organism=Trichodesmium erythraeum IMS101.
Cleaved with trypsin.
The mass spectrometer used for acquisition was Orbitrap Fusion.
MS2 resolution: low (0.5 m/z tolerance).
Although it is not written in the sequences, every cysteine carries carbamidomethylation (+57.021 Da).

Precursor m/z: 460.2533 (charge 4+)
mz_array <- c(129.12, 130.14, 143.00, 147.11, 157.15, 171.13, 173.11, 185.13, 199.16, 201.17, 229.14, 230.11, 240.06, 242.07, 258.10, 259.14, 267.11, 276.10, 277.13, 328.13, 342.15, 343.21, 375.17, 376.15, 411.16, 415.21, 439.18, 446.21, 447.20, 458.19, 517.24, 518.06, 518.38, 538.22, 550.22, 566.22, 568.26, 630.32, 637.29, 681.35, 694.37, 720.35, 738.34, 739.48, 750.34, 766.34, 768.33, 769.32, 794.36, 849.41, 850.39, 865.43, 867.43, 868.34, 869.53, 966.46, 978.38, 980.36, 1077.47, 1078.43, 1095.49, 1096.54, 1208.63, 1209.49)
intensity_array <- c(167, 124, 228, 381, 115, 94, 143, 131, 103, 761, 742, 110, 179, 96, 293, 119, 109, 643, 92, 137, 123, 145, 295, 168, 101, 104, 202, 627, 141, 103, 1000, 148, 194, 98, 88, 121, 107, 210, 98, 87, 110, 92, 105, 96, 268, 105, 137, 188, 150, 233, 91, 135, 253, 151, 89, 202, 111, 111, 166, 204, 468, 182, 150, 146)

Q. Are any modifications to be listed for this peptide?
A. None to report.

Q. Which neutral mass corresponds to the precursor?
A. 1836.984 Da, found by subtracting 1.00728 from the m/z and multiplying the difference by 4.

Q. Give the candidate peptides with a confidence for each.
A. VEVSLEHATELLAAVEK
Chance of being right: 99%

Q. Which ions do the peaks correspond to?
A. 147.11 = y1; 201.17 = a2; 229.14 = b2; 258.10 = y2-H2O; 276.10 = y2; 328.13 = b3; 375.17 = y3; 415.21 = b4; 446.21 = y4; 447.20 = y4 13C; 517.24 = y5; 518.06 = y5 13C; 630.32 = y6; 766.34 = a7; 794.36 = b7; 865.43 = b8; 966.46 = b9; 1077.47 = b10-H2O; 1095.49 = b10; 1096.54 = b10 13C; 1208.63 = b11

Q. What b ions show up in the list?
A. b2, b3, b4, b7, b8, b9, b10 and b11.

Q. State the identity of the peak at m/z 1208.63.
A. The annotation at m/z 1208.63 is b11, which stands for the first 11 residues (VEVSLEHATEL), charge 1+.

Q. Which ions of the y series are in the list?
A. y1, y2, y3, y4, y5 and y6.

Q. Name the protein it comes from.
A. Putative nickel-containing superoxide dismutase (NISOD) (Tery_0891, Q117N2), residues 124 to 140.